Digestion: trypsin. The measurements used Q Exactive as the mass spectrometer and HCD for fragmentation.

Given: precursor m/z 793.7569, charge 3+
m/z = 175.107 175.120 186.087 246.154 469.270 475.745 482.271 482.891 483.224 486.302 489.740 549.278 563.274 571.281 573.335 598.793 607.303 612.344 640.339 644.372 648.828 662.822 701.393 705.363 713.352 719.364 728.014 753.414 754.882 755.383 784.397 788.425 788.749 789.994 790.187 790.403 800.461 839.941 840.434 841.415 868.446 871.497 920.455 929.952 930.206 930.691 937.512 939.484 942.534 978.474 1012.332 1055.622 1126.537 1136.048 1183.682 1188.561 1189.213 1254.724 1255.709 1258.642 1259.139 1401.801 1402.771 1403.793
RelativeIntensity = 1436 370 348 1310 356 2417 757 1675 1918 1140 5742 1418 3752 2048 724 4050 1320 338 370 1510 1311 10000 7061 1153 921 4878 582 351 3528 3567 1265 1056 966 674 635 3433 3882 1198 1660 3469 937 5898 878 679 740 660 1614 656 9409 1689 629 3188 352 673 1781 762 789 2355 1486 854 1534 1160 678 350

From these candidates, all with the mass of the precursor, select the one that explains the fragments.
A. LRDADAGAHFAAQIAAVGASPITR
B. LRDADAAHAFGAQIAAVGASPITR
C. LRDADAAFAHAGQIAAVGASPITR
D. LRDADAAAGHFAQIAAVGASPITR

D, which is LRDADAAAGHFAQIAAVGASPITR. b and y ions matched to peaks: 20 for A, 21 for B, 19 for C and 25 for D.

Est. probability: 99%
Matched peaks:
- y1, 175.120
- y4, 486.302
- b10^2+, 489.740
- b11^2+, 563.274
- b5, 571.281
- y5, 573.335
- b12^2+, 598.793
- y6, 644.372
- b13^2+, 662.822
- y7, 701.393
- b7, 713.352
- b14^2+, 719.364
- b15^2+, 754.882
- b15^2+ isotope, 755.383
- b8, 784.397
- b16^2+, 790.403
- y8, 800.461
- b17^2+, 839.941
- b9, 841.415
- b18^2+, 868.446
- y9, 871.497
- y10, 942.534
- b10, 978.474
- y11, 1055.622
- y12, 1183.682
- y13, 1254.724